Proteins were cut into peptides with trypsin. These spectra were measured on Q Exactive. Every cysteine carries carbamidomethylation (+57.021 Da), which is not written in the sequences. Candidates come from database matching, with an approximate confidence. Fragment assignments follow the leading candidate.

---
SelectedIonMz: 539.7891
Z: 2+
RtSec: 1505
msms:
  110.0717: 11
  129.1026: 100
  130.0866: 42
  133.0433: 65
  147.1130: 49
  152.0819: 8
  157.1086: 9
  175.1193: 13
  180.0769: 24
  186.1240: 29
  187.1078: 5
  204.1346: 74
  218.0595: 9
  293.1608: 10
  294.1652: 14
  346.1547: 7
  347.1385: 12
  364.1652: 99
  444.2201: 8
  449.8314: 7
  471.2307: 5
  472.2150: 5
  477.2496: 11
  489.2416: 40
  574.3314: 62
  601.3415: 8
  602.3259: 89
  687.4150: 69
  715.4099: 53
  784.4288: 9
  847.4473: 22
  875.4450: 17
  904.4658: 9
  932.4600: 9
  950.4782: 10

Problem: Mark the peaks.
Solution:
y1-H2O: 129.1026
y1-NH3: 130.0866
imm. C(cam): 133.0433
y1: 147.1130
y2-H2O: 186.1240
y2-NH3: 187.1078
y2: 204.1346
int(CG): 218.0595
y3-H2O: 346.1547
y3-NH3: 347.1385
y3: 364.1652
b5-H2O: 471.2307
b5-NH3: 472.2150
y4: 477.2496
b5: 489.2416
a6: 574.3314
b6: 602.3259
a7: 687.4150
b7: 715.4099
a8: 847.4473
b8: 875.4450
a9: 904.4658
b9: 932.4600

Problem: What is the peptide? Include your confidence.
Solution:
- RSTGSIICGK (prob. 99%)

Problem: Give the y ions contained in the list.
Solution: y1, y2, y3 and y4.

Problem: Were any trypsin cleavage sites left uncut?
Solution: The missed-cleavage count is 1, with no cut after R1.

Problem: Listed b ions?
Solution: b5, b6, b7, b8 and b9.